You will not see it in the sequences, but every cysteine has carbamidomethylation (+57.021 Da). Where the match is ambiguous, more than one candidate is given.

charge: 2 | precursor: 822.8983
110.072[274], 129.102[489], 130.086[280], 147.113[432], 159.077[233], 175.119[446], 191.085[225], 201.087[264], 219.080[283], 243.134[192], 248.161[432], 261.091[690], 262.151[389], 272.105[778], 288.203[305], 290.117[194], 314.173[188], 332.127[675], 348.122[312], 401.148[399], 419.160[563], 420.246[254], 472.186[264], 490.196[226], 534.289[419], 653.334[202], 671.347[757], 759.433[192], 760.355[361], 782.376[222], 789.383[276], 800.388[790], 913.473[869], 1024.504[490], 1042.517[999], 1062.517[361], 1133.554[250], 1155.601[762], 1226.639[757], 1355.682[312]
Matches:
1. ASMEALEIEHNTATK | firm
Elemental formula: C68H113N19O26S
Backbone bonds with an ion: 12 of 14
Precursor neutral mass: 1643.782 Da
Assignments:
m/z 147.113: y1 +K
m/z 248.161: y2 +T
m/z 420.246: y4 +TA
m/z 534.289: y5 +N
m/z 671.347: y6 +H
m/z 800.388: y7 +E
m/z 913.473: y8 +I
m/z 1042.517: y9 +E
m/z 1155.601: y10 +L
m/z 1226.639: y11 +A
m/z 1355.682: y12 +E
m/z 159.077: b2 +AS
m/z 290.117: b3 +M
m/z 419.160: b4 +E
m/z 490.196: b5 +A
m/z 129.102: y1-H2O
m/z 130.086: y1-NH3
m/z 653.334: y6-H2O
m/z 782.376: y7-H2O
m/z 1024.504: y9-H2O
m/z 272.105: b3-H2O
m/z 401.148: b4-H2O
m/z 472.186: b5-H2O
m/z 191.085: SM-CO internal
m/z 201.087: EA internal
m/z 219.080: SM internal
m/z 243.134: LE internal
m/z 261.091: ME internal
m/z 314.173: EAL internal
m/z 332.127: MEA internal
m/z 348.122: SME internal
m/z 110.072: imm. H

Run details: Organisms in this study: Spodoptera frugiperda and Trichoplusia ni. Recorded for this sample: strain: Sf21; material: cells; extract: tryptic peptides, high pH reversed-phase prefractionated; method: MaxQuant Andromeda peak list, HCD FTMS. The proteins had been digested by trypsin. The software merged each recognised isotope cluster into one peak at charge 1.